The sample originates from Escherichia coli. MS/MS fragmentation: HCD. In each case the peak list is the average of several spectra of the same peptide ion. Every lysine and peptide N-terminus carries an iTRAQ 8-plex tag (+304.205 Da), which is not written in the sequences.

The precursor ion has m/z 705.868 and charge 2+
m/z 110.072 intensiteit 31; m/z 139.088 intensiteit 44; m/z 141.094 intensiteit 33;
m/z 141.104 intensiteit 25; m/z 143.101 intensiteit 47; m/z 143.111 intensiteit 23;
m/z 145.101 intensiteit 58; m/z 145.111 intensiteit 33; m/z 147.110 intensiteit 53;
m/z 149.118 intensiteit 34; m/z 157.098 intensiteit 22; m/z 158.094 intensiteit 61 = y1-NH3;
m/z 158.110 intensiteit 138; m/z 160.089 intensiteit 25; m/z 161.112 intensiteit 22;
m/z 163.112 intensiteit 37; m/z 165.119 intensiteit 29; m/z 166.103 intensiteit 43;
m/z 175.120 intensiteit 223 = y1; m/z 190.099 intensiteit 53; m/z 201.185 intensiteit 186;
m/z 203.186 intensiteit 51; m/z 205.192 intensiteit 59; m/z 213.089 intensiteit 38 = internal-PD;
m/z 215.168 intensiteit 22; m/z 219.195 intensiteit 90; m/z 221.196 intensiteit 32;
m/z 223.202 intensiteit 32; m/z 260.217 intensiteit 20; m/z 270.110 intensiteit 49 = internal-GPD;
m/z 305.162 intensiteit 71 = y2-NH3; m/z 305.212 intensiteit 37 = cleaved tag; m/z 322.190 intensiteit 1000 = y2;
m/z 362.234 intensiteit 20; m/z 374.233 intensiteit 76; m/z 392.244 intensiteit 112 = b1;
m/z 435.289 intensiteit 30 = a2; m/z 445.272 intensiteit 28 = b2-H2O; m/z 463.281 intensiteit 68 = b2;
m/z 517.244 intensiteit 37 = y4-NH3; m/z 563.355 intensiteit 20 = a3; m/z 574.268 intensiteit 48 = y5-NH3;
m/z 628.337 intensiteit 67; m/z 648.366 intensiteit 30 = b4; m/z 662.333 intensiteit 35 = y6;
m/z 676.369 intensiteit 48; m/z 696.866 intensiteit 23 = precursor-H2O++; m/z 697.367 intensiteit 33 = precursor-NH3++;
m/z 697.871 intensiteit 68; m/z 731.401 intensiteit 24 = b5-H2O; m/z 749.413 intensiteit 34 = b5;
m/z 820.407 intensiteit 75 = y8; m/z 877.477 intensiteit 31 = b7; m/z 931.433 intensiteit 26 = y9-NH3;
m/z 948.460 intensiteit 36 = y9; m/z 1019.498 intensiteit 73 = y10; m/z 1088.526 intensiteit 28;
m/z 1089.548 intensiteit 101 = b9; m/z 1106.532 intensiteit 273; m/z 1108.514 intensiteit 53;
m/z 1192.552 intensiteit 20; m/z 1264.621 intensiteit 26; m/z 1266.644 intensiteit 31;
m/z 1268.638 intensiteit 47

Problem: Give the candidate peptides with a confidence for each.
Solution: SAQGTAGPDFR [secure, 99%]

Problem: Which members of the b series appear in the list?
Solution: b1, b2, b4, b5, b7 and b9.

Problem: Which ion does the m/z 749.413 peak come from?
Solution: m/z 749.413, ion b5, the first 5 residues (SAQGT), charge 1+.

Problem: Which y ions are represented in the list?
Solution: y1, y2, y6, y8, y9 and y10.